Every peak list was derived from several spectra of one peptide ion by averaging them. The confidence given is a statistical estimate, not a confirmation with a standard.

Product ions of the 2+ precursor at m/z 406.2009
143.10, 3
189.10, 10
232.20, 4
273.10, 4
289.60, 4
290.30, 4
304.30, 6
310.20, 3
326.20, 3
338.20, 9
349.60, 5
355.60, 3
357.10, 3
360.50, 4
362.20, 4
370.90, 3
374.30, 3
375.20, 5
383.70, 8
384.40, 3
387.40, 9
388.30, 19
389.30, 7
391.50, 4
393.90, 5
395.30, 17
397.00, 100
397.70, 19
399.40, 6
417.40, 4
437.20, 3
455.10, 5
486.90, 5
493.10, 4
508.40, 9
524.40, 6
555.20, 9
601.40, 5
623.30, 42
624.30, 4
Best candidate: STDLYGR (fairly confident)
Elemental formula: C34H54N10O13; Calculated mass: 810.3872 Da; Bond coverage: 4 of 6; Order not fixed by the main ion series: S1-T2, G6-R7
Peak labels:
ion	m/z
y2	232.20
y3	395.30
y4	508.40
y5	623.30
b2	189.10
b3	304.30
b4	417.40
b4-H2O	399.40
parent-H2O^2	397.00
y5 iso1	624.30

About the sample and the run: The sample was prepared from Schizosaccharomyces pombe. MS2 fragmentation method: CID. Fragment m/z values are accurate only to about 0.5.